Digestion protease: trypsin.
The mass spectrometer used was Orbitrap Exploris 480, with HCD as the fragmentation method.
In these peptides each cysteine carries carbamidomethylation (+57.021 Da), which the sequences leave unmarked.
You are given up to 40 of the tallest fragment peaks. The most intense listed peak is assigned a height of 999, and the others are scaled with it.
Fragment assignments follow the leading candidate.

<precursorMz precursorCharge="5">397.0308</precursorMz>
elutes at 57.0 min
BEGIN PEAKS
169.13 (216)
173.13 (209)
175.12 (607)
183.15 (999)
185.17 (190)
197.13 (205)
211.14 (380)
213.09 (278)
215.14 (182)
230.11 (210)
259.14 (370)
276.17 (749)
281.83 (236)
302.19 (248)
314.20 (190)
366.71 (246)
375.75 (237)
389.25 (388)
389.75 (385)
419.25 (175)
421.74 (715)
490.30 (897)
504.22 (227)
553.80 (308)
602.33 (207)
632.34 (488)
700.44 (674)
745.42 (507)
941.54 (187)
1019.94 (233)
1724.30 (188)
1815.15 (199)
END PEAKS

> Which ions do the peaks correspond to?
183.15 internal-IP-CO, 490.30 y4, 276.17 y2, 700.44 y6, 175.12 y1, 632.34 b12-H2O++, 389.25 y3, 389.75 b7++, 211.14 internal-IP, 259.14 y2-NH3, 553.80 y10++, 213.09 b2, 302.19 y5++, 504.22 internal-PGPDH, 169.13 internal-PV-CO, 602.33 y11++, 197.13 internal-PV, 215.14 internal-IT, 419.25 y7++

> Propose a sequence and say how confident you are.
PDKPVKIPGPDHPITITR
Reliability: very high, 99%

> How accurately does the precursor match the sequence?
Calculated m/z 397.0304 implies an error of +1.0 ppm.

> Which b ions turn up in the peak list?
b2 and b7.

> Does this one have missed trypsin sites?
1: after K6.

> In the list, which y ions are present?
y1, y2, y3, y4, y5, y6, y7, y10 and y11.